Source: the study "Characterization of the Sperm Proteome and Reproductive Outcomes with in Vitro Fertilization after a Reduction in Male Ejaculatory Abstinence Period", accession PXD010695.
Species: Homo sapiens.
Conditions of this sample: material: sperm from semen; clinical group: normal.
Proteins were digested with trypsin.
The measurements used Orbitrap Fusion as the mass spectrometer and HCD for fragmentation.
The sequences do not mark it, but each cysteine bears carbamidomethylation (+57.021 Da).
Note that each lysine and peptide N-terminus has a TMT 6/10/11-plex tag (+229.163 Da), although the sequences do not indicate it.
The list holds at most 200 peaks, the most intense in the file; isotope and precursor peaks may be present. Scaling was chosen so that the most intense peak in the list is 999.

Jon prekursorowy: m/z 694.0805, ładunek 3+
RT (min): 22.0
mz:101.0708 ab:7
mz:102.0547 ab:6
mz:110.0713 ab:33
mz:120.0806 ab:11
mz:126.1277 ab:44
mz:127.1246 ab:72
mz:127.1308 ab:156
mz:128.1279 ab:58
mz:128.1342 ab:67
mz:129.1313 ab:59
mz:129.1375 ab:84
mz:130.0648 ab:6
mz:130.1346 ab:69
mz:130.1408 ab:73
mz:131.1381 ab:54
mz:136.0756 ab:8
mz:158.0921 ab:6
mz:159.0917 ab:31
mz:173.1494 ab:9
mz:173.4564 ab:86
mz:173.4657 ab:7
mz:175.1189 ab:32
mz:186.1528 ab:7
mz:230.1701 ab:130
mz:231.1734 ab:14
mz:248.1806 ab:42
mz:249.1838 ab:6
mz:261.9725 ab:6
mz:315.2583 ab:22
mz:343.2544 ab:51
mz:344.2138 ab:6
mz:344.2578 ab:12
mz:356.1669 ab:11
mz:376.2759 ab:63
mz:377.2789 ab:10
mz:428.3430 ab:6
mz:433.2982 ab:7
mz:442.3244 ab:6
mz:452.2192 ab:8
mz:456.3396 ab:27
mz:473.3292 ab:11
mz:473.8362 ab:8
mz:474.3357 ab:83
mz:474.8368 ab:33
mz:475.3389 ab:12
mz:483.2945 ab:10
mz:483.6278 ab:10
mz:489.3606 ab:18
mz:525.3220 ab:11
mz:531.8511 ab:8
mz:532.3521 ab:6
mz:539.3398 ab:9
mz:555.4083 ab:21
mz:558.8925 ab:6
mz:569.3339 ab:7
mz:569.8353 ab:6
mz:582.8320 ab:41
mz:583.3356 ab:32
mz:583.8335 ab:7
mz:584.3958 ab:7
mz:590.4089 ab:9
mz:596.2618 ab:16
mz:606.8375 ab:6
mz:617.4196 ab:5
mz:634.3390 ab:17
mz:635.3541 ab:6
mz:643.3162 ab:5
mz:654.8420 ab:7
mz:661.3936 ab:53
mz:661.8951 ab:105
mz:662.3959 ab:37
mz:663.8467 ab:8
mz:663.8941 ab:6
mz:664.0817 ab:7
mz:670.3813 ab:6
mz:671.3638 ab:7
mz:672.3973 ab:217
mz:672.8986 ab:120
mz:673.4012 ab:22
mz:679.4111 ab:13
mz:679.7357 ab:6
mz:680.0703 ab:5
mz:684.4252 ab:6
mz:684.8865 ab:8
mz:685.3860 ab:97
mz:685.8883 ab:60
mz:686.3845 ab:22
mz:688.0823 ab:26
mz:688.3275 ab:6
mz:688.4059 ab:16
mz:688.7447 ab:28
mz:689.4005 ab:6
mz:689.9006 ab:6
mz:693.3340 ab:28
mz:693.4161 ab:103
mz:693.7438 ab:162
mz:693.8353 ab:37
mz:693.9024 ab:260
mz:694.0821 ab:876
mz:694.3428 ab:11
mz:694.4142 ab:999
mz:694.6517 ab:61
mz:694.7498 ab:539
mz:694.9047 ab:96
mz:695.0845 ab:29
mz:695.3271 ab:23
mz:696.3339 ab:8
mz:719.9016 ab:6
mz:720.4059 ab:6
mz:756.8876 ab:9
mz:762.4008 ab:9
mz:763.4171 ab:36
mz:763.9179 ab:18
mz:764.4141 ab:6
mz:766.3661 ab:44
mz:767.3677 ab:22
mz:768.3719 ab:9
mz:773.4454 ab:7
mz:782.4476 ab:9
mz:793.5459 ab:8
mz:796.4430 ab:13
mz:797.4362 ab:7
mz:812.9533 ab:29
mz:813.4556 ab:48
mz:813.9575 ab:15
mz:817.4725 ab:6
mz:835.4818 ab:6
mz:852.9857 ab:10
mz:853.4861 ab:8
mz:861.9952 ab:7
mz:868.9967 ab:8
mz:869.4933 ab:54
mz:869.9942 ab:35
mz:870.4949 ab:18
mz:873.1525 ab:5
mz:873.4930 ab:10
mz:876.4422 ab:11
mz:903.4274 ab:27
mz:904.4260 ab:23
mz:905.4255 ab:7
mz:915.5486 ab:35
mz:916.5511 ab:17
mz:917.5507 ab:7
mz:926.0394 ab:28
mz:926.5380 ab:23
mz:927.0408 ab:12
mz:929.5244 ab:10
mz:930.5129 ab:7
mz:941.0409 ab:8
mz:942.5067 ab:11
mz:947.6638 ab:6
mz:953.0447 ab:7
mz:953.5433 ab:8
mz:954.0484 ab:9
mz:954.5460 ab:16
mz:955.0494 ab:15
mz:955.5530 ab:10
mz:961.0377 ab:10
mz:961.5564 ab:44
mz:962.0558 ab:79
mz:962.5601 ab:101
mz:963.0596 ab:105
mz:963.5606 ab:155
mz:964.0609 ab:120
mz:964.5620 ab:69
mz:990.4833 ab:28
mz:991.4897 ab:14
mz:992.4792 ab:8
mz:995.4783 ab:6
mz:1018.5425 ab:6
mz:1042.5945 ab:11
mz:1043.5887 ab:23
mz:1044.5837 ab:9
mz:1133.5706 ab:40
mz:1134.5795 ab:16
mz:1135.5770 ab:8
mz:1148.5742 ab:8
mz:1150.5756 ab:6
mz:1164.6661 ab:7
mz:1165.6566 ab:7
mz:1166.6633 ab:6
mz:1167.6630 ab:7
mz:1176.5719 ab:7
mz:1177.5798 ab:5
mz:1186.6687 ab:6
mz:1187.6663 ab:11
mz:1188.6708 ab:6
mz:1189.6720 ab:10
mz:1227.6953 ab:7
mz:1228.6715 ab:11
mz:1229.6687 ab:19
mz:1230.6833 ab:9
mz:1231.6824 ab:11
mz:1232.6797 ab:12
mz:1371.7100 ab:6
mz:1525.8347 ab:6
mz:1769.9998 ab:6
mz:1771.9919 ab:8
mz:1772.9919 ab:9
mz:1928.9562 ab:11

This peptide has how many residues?
The peptide has 12 residues.

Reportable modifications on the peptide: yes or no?
No modification to report.

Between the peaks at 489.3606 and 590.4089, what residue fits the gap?
The gap amounts to 101.0483; the matching residue is threonine (T) at residue mass 101.0477.

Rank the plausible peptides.
LIVSCSEDKTIK - almost certain, 99%

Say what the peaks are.
  102.0547 immonium E
  126.1277 reporter ion
  127.1246 reporter ion
  127.1308 reporter ion
  128.1279 reporter ion
  128.1342 reporter ion
  129.1313 reporter ion
  129.1375 reporter ion
  130.1346 reporter ion
  130.1408 reporter ion
  131.1381 reporter ion
  230.1701 cleaved tag
  231.1734 cleaved tag isotope
  315.2583 a1+
  343.2544 b1+
  344.2578 b1+ isotope
  376.2759 y1+
  377.2789 y1+ isotope
  428.3430 a2+
  456.3396 b2+
  474.3357 y4++
  474.8368 y4++ isotope
  475.3389 y4++ 2nd isotope
  489.3606 y2+
  531.8511 y5++
  532.3521 y5++ isotope
  555.4083 b3+
  590.4089 y3+
  688.0823 p-H2O+++
  688.4059 p-NH3+++
  688.7447 p-NH3+++ isotope
  694.0821 p+++
  694.4142 p+++ isotope
  694.7498 p+++ 2nd isotope
  695.0845 p+++ 3rd isotope
  719.9016 y8++
  720.4059 y8++ isotope
  763.4171 y9++
  763.9179 y9++ isotope
  764.4141 y9++ 2nd isotope
  796.4430 b10++
  812.9533 y10++
  813.4556 y10++ isotope
  813.9575 y10++ 2nd isotope
  852.9857 b11++
  853.4861 b11++ isotope
  869.4933 y11++
  869.9942 y11++ isotope
  870.4949 y11++ 2nd isotope
  947.6638 y4+
  1018.5425 b7+
  1133.5706 b8+
  1134.5795 b8+ isotope
  1135.5770 b8+ 2nd isotope
  1525.8347 y9+
Another precursor seems to contribute: EFQQNNWHAVGCGFR, charge 3, m/z 693.67; its peaks: y1+ 175.1189, y5+ 596.2618, b3+ 634.3390, y6+ 695.3271, b4+ 762.4008, y7+ 766.3661, b5+ 876.4422, y8+ 903.4274, b6+ 990.4833, b7+ 1176.5719